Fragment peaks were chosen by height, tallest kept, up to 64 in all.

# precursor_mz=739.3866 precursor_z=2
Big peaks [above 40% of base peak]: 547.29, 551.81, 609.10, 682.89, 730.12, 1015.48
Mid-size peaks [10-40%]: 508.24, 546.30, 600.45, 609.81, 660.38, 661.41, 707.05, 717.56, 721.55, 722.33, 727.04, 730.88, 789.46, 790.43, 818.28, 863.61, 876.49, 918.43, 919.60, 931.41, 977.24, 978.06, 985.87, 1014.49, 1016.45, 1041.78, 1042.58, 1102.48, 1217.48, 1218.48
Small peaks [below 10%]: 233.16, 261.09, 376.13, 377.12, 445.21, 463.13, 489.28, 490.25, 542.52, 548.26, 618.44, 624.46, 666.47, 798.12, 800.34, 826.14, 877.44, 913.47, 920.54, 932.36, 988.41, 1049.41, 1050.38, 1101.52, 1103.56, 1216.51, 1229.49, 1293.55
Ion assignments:
547.29 → y(4)
660.38 → y(5)
789.46 → y(6)
918.43 → y(7)
1015.48 → y(8)
508.24 → y(8)²⁺
1102.48 → y(9)
551.81 → y(9)²⁺
1217.48 → y(10)
609.10 → y(10)²⁺
682.89 → y(11)²⁺
261.09 → b(2)
376.13 → b(3)
463.13 → b(4)
818.28 → b(7)
931.41 → b(8)
1293.55 → b(11)
600.45 → y(10)-H2O²⁺
445.21 → b(4)-H2O
800.34 → b(7)-H2O
913.47 → b(8)-H2O
233.16 → a(2)
730.12 → prec-H2O²⁺
548.26 → y(4)+i
661.41 → y(5)+i
790.43 → y(6)+i
932.36 → b(8)+i
1016.45 → y(8)+i
1103.56 → y(9)+i
1218.48 → y(10)+i
Proposed sequence: IFDSPEELPK(+8)ER(+10)
Conf.: very high
Elemental formula: C53[13C]12H102N10[15N]6O22
Theoretical neutral mass: 1476.7579 Da
Share of listed intensity explained: 67%
Bonds covered: 9 of 11
Protein match: Nuclear pore complex protein Nup214 (NUP214, P35658)
Precursor neutral mass: 1476.759 Da
Residues whose order the peaks leave open: P9-E11

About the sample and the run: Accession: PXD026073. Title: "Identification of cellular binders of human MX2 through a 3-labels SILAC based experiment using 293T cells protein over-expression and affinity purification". Sample: Homo sapiens. Recorded for this sample: strain: 293T; material: cell lysate; extract: streptavidin affinity purification. Cleavage enzyme: trypsin. The experiment used LTQ Orbitrap Velos as its mass spectrometer. Expect fragment mass errors of up to 0.5 m/z.